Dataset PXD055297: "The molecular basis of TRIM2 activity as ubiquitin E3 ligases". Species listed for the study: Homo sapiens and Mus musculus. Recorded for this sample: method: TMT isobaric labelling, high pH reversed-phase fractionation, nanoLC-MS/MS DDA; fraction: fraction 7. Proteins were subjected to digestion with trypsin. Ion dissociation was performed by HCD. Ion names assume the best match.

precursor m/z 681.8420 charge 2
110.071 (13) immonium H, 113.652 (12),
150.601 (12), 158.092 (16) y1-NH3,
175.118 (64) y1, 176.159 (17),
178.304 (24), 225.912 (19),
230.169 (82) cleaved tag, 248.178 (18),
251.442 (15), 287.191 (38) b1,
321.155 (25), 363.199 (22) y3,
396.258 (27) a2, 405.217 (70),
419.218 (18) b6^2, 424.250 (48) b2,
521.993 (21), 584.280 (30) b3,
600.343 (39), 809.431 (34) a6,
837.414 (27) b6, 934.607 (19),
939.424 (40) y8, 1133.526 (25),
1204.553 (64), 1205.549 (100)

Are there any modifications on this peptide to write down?
Yes. Mods: a TMT 6/10/11-plex tag on the N-terminus and carbamidomethylation on C3.

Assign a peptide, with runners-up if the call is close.
(tmt)-GHC(cam)GPVYSTR (0.99)

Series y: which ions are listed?
y1, y3 and y8.